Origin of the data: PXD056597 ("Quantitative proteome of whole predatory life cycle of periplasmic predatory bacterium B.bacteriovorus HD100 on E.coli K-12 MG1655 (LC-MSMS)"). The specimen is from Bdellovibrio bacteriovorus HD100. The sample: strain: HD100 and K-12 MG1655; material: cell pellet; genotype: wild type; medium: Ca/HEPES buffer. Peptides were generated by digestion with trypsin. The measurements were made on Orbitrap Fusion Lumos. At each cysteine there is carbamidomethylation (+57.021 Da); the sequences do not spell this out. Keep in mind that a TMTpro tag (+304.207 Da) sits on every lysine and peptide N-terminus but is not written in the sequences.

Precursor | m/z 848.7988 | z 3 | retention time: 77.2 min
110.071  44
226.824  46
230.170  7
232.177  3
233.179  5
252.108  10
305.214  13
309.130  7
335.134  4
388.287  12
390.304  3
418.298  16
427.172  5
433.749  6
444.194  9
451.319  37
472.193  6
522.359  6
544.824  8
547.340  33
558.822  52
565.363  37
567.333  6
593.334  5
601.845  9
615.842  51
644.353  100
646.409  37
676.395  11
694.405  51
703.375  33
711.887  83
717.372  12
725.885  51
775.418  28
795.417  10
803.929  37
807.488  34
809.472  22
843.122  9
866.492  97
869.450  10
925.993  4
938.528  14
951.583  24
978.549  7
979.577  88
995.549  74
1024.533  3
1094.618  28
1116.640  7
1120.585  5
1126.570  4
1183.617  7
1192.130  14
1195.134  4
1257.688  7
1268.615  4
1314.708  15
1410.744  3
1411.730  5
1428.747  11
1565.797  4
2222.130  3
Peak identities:
451.319  y1 +K
565.363  y2 +N
694.405  y3 +E
807.488  y4 +I
938.528  y5 +M
995.549  y6 +G
1094.618  y7 +V
1257.688  y8 +Y
1314.708  y9 +G
1428.747  y10 +N
1565.797  y11 +H
418.298  b1 +L
547.340  b2 +E
646.409  b3 +V
809.472  b4 +Y
866.492  b5 +G
979.577  b6 +I
1116.640  b7 +H
558.822  b7^2
615.842  b8^2 +N
644.353  b9^2 +G
725.885  b10^2 +Y
775.418  b11^2 +V
803.929  b12^2 +G
869.450  b13^2 +M
925.993  b14^2 +I
676.395  y3-H2O
1410.744  y10-H2O
1411.730  y10-NH3
717.372  b10-NH3^2
795.417  b12-NH3^2
390.304  a1
951.583  a6
843.122  p-NH3^3
252.108  int. HN
309.130  int. HNG
335.134  int. NGY
472.193  int. HNGY
110.071  immonium H
305.214  cleaved tag
Possible identities:
1. LEVYGIHNGYVGMIENK (confidence 99%)
Mods: only the fixed ones
Formula: C103[13C]14H184N24[15N]4O32S
Error: +1.7 ppm
Explained intensity: 79%
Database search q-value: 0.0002
Protein's organism: Bdellovibrio bacteriovorus
Stretches of unproven order: none